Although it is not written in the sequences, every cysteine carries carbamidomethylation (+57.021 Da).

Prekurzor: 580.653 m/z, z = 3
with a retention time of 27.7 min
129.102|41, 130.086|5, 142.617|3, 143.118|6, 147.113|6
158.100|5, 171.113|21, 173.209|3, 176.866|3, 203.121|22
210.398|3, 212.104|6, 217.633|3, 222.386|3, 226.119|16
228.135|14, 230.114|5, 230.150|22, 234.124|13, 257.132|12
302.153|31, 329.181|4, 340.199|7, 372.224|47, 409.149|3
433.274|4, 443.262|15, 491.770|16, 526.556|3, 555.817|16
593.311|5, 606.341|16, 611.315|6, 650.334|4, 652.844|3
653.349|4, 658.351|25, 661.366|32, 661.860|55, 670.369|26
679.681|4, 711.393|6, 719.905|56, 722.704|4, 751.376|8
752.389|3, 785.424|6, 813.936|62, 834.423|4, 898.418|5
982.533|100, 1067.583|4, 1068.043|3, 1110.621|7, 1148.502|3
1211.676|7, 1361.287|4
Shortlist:
1. LGMVQTKPNLSQAPQK (almost certain, 99%)
Monoisotopic mass: 1738.9400 Da
Backbone bonds with an ion: 11 of 15
From protein: C4-dicarboxylase binding protein (dctP, P73589)
Position in protein: 321-336
Measured neutral mass: 1738.937 Da
Order not fixed by the main ion series: P8-L10, S11-Q12, P14-Q15
Interpreted peaks: 982.53 -> y9+; 813.94 -> y15++; 719.91 -> y13++; 661.86 -> y12-NH3++; 372.22 -> y3+; 129.10 -> y1-H2O+; 661.37 -> y12-H2O++; 302.15 -> b3+; 670.37 -> y12++; 658.35 -> y6+; 230.15 -> TK internal; 171.11 -> b2+; 555.82 -> y10++; 606.34 -> y11++; 226.12 -> PQ internal; 491.77 -> y9++; 443.26 -> y4+; 228.14 -> VQ internal; 1110.62 -> y10+; 1211.68 -> y11+; 340.20 -> KPN internal; 143.12 -> a2+; 212.10 -> PN internal; 785.42 -> y14++; 711.39 -> y13-NH3++; 147.11 -> y1+; 611.32 -> PNLSQA internal; 230.11 -> QT internal; 130.09 -> y1-NH3+; 329.18 -> VQT internal

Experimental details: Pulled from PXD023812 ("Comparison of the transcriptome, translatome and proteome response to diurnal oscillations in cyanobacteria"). Organism: Synechocystis sp. PCC 6803 substr. GT-I. Experimental condition: strain: PCC 6803 substrain GT-I; material: cells; medium: BG-11; setting: turbidostat photobioreactor, artificial day-night light regime, 7% CO2. Cleavage enzyme: trypsin. MS/MS on Q Exactive HF, fragmentation by HCD.